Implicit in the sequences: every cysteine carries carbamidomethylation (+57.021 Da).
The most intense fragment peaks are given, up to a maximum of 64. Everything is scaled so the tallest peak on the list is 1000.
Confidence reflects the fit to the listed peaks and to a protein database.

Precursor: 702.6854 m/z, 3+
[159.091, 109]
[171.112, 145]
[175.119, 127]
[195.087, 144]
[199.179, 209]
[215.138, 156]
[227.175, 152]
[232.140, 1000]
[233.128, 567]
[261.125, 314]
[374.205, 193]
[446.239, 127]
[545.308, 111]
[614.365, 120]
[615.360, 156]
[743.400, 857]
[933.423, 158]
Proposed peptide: VAPYLELDSDPYPTVVDGR
Est. probability: 90%
Backbone bonds with an ion: 6 of 18 | Neutral mass: 2105.034 Da
Annotation: y1 175.119, y2 232.140, y4 446.239, y5 545.308, y7 743.400, b2 171.112, internal PY-CO 233.128, internal PY 261.125, internal PYL 374.205

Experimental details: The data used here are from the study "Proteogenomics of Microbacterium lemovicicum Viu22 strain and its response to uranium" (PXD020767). Sample from Microbacterium sp. LEw-1055. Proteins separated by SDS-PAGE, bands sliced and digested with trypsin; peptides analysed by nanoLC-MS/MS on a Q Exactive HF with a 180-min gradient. Experimental condition: strain: Viu22. Protease used: trypsin. Analysis was carried out on Q Exactive HF.